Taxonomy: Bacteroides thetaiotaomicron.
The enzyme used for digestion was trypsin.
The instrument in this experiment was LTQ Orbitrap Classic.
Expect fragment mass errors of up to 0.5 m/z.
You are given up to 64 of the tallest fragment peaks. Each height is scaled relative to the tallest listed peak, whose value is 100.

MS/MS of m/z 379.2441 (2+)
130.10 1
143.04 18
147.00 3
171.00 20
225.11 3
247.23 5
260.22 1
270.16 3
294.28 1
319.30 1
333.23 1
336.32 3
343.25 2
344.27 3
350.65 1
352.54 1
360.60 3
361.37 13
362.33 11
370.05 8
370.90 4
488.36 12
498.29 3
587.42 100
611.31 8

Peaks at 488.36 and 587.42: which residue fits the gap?
Gap 99.06: valine (V), residue mass 99.07.

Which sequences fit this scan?
GLVDLIK, 0.98

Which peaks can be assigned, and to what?
a2 at 143.04; y1 at 147.00; b2 at 171.00; y2 at 260.22; b3 at 270.16; precursor-H2O++ at 370.05; y4 at 488.36; b5 at 498.29; y5 at 587.42; b6 at 611.31